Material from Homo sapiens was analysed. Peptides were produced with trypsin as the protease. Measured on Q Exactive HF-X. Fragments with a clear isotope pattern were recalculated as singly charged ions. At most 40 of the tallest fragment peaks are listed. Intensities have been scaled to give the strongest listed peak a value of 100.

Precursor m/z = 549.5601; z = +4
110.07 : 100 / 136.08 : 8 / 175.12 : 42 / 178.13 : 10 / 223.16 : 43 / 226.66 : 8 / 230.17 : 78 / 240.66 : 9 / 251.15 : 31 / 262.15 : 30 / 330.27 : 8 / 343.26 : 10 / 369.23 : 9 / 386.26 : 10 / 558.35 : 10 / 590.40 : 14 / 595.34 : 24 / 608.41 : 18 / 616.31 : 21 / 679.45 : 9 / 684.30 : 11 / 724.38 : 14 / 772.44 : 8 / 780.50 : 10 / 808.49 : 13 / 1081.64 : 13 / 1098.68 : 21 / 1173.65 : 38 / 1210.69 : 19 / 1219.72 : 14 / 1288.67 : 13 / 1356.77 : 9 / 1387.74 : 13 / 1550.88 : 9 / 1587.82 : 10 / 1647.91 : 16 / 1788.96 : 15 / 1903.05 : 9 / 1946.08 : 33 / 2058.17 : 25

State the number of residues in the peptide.
The peptide is 16 residues long.

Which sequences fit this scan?
* HLK(tmt)AEVDAEK(tmt)PGATDR (0.99)

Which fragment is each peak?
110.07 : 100 H immonium / 136.08 : 8 unknown / 175.12 : 42 y1 / 178.13 : 10 unknown / 223.16 : 43 a2 / 226.66 : 8 unknown / 230.17 : 78 intact tag / 240.66 : 9 unknown / 251.15 : 31 b2 / 262.15 : 30 unknown / 330.27 : 8 unknown / 343.26 : 10 unknown / 369.23 : 9 unknown / 386.26 : 10 unknown / 558.35 : 10 internal K(tmt)AE / 590.40 : 14 b3-H2O / 595.34 : 24 unknown / 608.41 : 18 b3 / 616.31 : 21 y6 / 679.45 : 9 b4 / 684.30 : 11 unknown / 724.38 : 14 unknown / 772.44 : 8 unknown / 780.50 : 10 a5 / 808.49 : 13 b5 / 1081.64 : 13 unknown / 1098.68 : 21 unknown / 1173.65 : 38 y9 / 1210.69 : 19 unknown / 1219.72 : 14 unknown / 1288.67 : 13 y10 / 1356.77 : 9 unknown / 1387.74 : 13 y11 / 1550.88 : 9 unknown / 1587.82 : 10 y13 / 1647.91 : 16 unknown / 1788.96 : 15 unknown / 1903.05 : 9 unknown / 1946.08 : 33 unknown / 2058.17 : 25 y15

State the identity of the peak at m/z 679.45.
m/z 679.45 represents b4, namely the first 4 residues (HLKA), charge 1+.

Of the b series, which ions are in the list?
b2, b3, b4 and b5.

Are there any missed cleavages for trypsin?
The count is 1, after K3.

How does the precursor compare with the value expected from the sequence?
m/z calculated: 549.5601. Resulting error: +0.1 ppm.